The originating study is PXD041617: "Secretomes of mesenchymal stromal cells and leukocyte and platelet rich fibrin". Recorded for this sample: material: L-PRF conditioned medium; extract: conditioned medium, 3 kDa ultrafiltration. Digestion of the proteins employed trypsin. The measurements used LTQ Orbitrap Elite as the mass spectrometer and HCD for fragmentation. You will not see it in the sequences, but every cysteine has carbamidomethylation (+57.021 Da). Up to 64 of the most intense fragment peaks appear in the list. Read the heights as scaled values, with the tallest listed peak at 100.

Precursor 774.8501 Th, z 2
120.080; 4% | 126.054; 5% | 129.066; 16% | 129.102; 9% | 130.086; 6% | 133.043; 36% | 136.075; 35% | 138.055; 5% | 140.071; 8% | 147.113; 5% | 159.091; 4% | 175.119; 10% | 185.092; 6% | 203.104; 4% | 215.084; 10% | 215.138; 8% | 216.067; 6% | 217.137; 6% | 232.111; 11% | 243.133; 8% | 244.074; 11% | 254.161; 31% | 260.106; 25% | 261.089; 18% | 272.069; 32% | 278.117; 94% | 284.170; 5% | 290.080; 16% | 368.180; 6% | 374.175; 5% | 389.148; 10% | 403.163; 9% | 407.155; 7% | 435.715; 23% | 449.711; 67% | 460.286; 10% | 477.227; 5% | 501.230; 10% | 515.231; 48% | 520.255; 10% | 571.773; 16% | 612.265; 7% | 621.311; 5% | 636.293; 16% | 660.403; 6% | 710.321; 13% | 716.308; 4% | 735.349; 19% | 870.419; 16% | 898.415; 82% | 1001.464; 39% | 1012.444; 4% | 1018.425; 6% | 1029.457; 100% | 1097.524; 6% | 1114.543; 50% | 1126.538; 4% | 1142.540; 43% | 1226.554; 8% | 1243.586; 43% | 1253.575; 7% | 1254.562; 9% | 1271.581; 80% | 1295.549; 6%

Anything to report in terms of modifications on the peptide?
No.

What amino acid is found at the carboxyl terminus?
Valine, symbol V.

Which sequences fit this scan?
RPHETGGYMLECV (0.99)

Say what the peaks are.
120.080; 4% ? | 126.054; 5% ? | 129.066; 16% ? | 129.102; 9% ? | 130.086; 6% ? | 133.043; 36% imm C(cam) | 136.075; 35% imm Y | 138.055; 5% ? | 140.071; 8% ? | 147.113; 5% ? | 159.091; 4% ? | 175.119; 10% ? | 185.092; 6% ? | 203.104; 4% ? | 215.084; 10% ? | 215.138; 8% internal LE-CO | 216.067; 6% ? | 217.137; 6% ? | 232.111; 11% ? | 243.133; 8% internal LE | 244.074; 11% ? | 254.161; 31% b2 | 260.106; 25% y2-H2O | 261.089; 18% ? | 272.069; 32% internal EC-H2O | 278.117; 94% y2 | 284.170; 5% ? | 290.080; 16% internal EC | 368.180; 6% b7^2 | 374.175; 5% internal MLE | 389.148; 10% y3-H2O | 403.163; 9% internal LEC | 407.155; 7% y3 | 435.715; 23% ? | 449.711; 67% b8^2 | 460.286; 10% ? | 477.227; 5% ? | 501.230; 10% ? | 515.231; 48% b9^2 | 520.255; 10% ? | 571.773; 16% b10^2 | 612.265; 7% ? | 621.311; 5% b5 | 636.293; 16% b11^2 | 660.403; 6% ? | 710.321; 13% ? | 716.308; 4% b12^2 | 735.349; 19% b7 | 870.419; 16% a8 | 898.415; 82% b8 | 1001.464; 39% a9 | 1012.444; 4% ? | 1018.425; 6% ? | 1029.457; 100% b9 | 1097.524; 6% ? | 1114.543; 50% a10 | 1126.538; 4% ? | 1142.540; 43% b10 | 1226.554; 8% ? | 1243.586; 43% a11 | 1253.575; 7% b11-H2O | 1254.562; 9% b11-NH3 | 1271.581; 80% b11 | 1295.549; 6% y11

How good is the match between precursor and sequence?
The computed m/z is 774.8503; the error is therefore -0.3 ppm.

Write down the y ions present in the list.
y2, y3 and y11.

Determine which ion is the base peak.
Peak m/z 1029.457 -> b9: the first 9 residues (RPHETGGYM), charge 1+.